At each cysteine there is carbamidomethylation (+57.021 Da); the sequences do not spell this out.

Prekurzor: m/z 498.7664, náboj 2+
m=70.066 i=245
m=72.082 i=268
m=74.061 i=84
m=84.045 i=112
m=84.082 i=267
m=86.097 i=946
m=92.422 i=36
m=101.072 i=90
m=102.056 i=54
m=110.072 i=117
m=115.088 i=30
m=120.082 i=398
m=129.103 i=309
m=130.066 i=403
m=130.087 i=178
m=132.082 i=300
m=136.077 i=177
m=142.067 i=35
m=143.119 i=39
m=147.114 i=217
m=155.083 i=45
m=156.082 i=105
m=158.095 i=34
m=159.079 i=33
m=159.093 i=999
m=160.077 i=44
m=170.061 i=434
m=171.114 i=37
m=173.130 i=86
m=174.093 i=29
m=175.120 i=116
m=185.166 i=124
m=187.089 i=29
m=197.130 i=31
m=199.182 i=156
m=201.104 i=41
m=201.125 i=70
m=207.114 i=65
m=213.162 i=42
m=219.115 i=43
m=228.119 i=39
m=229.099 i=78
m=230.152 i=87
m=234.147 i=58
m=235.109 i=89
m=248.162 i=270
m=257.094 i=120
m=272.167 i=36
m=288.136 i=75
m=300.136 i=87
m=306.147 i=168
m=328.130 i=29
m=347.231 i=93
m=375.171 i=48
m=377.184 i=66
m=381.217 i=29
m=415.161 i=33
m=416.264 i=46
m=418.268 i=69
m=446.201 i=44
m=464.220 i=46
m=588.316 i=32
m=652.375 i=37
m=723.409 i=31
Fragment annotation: 147.114: y1; 248.162: y2; 347.231: y3; 418.268: y4; 652.375: y6; 723.409: y7; 129.103: y1-H2O; 130.087: y1-NH3; 230.152: y2-H2O; 201.125: y4-NH3++; 288.136: int ASF-H2O; 306.147: int ASF; 377.184: int ASFA; 72.082: imm. V; 74.061: imm. T; 84.082: imm. K-NH3; 120.082: imm. F; 159.093: imm. W
Best candidate: WSASFAVTK [0.99]
Error: +10.6 ppm
Species: Rattus norvegicus
Observed mass: 995.518 Da

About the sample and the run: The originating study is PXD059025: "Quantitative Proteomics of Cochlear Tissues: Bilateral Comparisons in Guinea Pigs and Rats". Species in the dataset: Rattus norvegicus and Cavia porcellus. Conditions of this sample: run type: fraction series; material: cochlea (whole tissue); health: healthy; extract: SDS-PAGE in-gel trypsin digest; fraction: gel slice 4. Peptides were produced with trypsin as the protease. Mass spectrometer Q Exactive, fragmentation HCD.